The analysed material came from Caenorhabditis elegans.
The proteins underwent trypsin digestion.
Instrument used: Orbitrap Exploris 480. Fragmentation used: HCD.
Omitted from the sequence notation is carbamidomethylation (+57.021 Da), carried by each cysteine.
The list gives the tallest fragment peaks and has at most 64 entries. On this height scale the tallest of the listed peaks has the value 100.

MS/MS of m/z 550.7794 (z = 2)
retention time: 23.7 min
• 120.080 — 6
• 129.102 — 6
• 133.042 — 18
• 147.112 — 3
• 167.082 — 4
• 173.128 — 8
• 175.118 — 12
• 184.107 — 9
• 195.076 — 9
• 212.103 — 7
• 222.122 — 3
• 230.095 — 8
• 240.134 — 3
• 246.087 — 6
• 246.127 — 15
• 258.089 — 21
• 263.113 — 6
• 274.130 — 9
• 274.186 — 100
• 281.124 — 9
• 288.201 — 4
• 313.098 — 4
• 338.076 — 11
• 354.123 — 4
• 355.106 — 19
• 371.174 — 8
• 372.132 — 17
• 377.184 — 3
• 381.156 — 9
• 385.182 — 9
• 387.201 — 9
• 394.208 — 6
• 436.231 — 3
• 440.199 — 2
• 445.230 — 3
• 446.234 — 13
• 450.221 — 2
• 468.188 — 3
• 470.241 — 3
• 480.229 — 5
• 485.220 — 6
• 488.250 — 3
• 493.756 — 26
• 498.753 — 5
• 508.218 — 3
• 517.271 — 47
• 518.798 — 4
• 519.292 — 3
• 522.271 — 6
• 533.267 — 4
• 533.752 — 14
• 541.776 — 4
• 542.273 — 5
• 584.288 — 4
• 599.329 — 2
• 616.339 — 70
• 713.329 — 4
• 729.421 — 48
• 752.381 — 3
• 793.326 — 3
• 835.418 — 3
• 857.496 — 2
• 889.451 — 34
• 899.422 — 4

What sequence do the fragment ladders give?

Taking the precursor at m/z 550.7794 with its charge of 2+, we get a neutral mass of 1099.544 Da.

y ladder, starting at 19.018 for water plus a proton, read from the C-terminus:
y1 175.118: +156.100 = R
y2 274.186: +99.068 = V
y4 446.234: +172.048 = perhaps D + G (order unknown)
y5 517.271: +71.037 = A
y6 616.339: +99.068 = V
y7 729.421: +113.082 = L/I
y8 889.451: +160.030 = C(+57.02)
End of the y ladder to MH+: 211.10 = perhaps N + P (order unknown)

b-ion series, N-terminus onward, starting at 1.007 (a proton):
b2 212.103: +211.096 = perhaps N + P (order unknown)
b3 372.132: +160.029 = C(+57.02)
b4 485.220: +113.088 = L/I
b5 584.288: +99.068 = V

Reading, N- to C-terminus: [gap 211.096]CLVA[gap 172.048]VR (unresolved stretches are given as masses). L is written for L/I.

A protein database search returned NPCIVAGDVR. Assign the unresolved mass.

NP accounts for the 211.096 gap (calc. 211.096).
GD accounts for the 172.048 gap (calc. 172.048).
Whole peptide: calculated 1099.544 Da, measured 1099.544.

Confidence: confident
Peak identities: {"175.118": "y(1)", "274.186": "y(2)", "446.234": "y(4)", "517.271": "y(5)", "616.339": "y(6)", "729.421": "y(7)", "889.451": "y(8)", "445.230": "y(8)++", "493.756": "y(9)++", "212.103": "b(2)", "372.132": "b(3)", "485.220": "b(4)", "584.288": "b(5)", "195.076": "b(2)-NH3", "354.123": "b(3)-H2O", "355.106": "b(3)-NH3", "468.188": "b(4)-NH3", "184.107": "a(2)", "541.776": "parent-H2O++", "230.095": "internal PC-CO", "258.089": "internal PC", "371.174": "internal PCI", "470.241": "internal PCIV", "133.042": "imm C(cam)"}